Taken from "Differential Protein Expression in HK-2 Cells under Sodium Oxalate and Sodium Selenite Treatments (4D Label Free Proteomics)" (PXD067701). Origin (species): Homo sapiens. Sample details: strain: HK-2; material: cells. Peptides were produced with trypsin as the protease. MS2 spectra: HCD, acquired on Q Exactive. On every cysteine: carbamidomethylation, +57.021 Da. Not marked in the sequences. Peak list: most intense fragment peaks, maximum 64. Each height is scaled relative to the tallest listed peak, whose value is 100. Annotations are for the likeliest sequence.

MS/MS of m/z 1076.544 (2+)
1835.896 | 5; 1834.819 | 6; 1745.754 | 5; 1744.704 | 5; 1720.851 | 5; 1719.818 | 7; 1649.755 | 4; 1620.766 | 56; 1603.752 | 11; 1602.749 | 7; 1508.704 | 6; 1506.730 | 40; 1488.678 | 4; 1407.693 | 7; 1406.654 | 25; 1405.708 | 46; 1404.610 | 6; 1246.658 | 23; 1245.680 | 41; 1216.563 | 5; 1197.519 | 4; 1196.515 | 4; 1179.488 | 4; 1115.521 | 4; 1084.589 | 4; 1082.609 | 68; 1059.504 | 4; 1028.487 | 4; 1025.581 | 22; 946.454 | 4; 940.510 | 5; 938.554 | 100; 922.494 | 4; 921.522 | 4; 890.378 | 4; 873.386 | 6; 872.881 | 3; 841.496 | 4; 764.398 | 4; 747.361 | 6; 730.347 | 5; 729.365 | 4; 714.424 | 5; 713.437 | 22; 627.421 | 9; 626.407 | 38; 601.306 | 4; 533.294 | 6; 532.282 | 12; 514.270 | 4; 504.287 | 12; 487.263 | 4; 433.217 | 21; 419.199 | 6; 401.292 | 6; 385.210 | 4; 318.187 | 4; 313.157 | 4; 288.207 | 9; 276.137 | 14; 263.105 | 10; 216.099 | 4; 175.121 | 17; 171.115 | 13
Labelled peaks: b2 (171.115) | y1 (175.121) | NT internal (216.099) | FD internal (263.105) | y2 (288.207) | b3 (318.187) | y3 (401.292) | b4 (433.217) | y9-H2O^2 (504.287) | b5-H2O (514.270) | b5 (532.282) | y10-NH3^2 (533.294) | y5 (626.407) | y6 (713.437) | b7-H2O (729.365) | b7-NH3 (730.347) | y7 (841.496) | b8-NH3 (890.378) | y8-NH3 (921.522) | y8 (938.554) | y9 (1025.581) | y10 (1082.609) | b11-H2O (1196.515) | b11-NH3 (1197.519) | y11 (1245.680) | y12 (1405.708) | y13 (1506.730) | y14-NH3 (1603.752)
Candidates, best first:
* GIFDVNTCYGSPQSPQLIR (0.99)
PTMs: only the fixed ones; Explained intensity: 66%; Cleavages seen: 16 of 18; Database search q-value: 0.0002; From protein: Nucleoporin NDC1 (NDC1, Q9BTX1); Precursor neutral mass: 2151.073 Da; Residues whose order the peaks leave open: G1-I2, P15-Q16